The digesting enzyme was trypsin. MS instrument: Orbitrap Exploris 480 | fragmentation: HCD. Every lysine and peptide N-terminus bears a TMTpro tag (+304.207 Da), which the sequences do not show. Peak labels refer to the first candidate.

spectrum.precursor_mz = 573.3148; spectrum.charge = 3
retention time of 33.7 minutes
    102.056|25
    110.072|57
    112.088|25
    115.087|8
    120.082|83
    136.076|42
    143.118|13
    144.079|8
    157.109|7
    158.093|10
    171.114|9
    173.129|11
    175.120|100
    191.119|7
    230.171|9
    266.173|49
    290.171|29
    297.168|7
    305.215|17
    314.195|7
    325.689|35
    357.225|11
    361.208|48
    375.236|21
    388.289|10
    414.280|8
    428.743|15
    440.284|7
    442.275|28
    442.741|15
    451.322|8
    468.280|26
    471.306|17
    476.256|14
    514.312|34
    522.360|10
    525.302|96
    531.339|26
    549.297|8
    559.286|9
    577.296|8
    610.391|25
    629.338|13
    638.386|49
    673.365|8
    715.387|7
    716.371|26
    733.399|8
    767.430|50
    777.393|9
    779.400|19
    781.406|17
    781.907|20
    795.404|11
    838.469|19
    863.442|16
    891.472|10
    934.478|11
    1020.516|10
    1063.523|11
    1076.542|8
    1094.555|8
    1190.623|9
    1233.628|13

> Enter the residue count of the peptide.
12 amino acid residues.

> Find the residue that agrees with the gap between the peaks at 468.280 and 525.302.
With a residue mass of 57.021, glycine (G) matches the gap of 57.022.

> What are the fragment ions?
175.120 y1; 531.339 y4; 266.173 y4²⁺; 733.399 y6; 476.256 y8²⁺; 468.280 b1; 525.302 b2; 638.386 b3; 767.430 b4; 838.469 b5; 157.109 y1-H2O; 158.093 y1-NH3; 314.195 y2-NH3; 514.312 y4-NH3; 629.338 y5-NH3; 715.387 y6-H2O; 716.371 y6-NH3; 863.442 y7-NH3; 934.478 y8-NH3; 1063.523 y9-NH3; 1233.628 y11-NH3; 440.284 a1; 610.391 a3; 143.118 GI-CO internal; 171.114 GI internal; 357.225 SLR internal; 102.056 imm(E); 112.088 imm(R-NH3); 120.082 imm(F); 136.076 imm(Y); 305.215 tag ion

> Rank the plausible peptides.
* YGIEAFSDSLRR | very high, 99%

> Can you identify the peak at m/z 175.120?
Ion: y1. m/z: 175.120. Corresponds to the last residue (R), charge 1+.

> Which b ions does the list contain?
b1, b2, b3, b4 and b5.

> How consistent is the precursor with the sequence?
By calculation the m/z is 573.3113, which means an error of +6.2 ppm.

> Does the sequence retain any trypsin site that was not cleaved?
1 found, after R11.